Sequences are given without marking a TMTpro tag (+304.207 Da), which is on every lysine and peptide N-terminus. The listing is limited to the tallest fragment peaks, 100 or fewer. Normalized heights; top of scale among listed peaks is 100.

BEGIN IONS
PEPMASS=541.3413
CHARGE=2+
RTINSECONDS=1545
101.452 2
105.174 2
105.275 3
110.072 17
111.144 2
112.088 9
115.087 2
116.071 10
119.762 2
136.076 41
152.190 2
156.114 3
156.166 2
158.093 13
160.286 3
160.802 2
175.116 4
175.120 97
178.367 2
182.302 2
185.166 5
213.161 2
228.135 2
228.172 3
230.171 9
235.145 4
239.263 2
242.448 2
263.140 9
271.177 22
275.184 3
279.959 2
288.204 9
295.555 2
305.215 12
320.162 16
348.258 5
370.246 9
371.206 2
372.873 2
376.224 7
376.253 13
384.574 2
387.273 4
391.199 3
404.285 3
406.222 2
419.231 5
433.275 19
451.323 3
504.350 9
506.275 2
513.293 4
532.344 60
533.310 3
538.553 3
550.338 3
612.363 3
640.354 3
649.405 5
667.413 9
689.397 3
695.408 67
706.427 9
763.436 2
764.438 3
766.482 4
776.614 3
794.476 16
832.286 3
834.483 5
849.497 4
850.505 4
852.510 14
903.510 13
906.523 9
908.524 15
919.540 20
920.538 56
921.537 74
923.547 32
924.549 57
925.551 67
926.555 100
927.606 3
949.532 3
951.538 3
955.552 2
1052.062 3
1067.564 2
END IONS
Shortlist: {"AGVYVLR": 0.99}
Modifications: only the fixed ones
Elemental formula: C44[13C]7H85N11[15N]2O12
Monoisotopic mass: 1080.6616 Da
Error: +5.9 ppm
Share of listed intensity explained: 42%
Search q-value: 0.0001
Order taken from the database: none
Peak assignments: Imm-R-NH3 = 112.088; Imm-Y = 136.076; y1-NH3 = 158.093; y1 = 175.120; y2-NH3 = 271.177; y2 = 288.204; intact tag = 305.215; int GVY = 320.162; a1 = 348.258; y3-NH3 = 370.246; int YVL = 376.224; b1 = 376.253; y3 = 387.273; int GVYV = 419.231; b2 = 433.275; a3 = 504.350; b3 = 532.344; y4-NH3 = 533.310; y4 = 550.338; y5 = 649.405; a4 = 667.413; y6-NH3 = 689.397; b4 = 695.408; y6 = 706.427; a5 = 766.482; b5 = 794.476

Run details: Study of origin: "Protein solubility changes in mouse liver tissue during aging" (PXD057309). organism=Mus musculus. Recorded for this sample: run type: fraction series; material: liver; fraction: 48. Digestion of the proteins employed trypsin. Instrument: Orbitrap Exploris 480 (fragmentation by HCD).